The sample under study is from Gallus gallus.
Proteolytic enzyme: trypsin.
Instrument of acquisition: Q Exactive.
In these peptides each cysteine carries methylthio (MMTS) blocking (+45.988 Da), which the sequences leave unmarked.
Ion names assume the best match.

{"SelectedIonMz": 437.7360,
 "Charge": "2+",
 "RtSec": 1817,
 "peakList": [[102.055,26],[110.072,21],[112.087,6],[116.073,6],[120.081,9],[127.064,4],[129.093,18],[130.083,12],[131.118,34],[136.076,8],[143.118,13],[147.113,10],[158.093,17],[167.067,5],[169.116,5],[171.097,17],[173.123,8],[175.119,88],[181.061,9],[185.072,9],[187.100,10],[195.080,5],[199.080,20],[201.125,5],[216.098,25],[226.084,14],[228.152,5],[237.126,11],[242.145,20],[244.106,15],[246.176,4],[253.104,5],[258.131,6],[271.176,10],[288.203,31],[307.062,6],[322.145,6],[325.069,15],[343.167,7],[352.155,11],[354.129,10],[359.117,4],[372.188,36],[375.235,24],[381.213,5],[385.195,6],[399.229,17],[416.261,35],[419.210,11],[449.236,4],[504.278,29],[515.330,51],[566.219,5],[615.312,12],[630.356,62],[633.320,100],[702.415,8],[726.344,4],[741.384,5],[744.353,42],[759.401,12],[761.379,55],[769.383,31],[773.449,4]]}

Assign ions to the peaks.
y1 175.119
y2 288.203
y3 375.235
y4 504.278
y5 633.320
y6 761.379
y1-NH3 158.093
y2-NH3 271.176
y5-H2O 615.312
y6-NH3 744.353
y6-H2O 2+ 372.188
internal SL 201.125
E immonium 102.055
R-NH3 immonium 112.087

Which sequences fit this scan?
IQEESLR (0.90)

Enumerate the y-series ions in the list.
y1, y2, y3, y4, y5 and y6.

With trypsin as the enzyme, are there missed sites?
Zero missed sites.

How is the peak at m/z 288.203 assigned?
mz=288.203; ion=y2; description=the last 2 residues (LR), charge 1+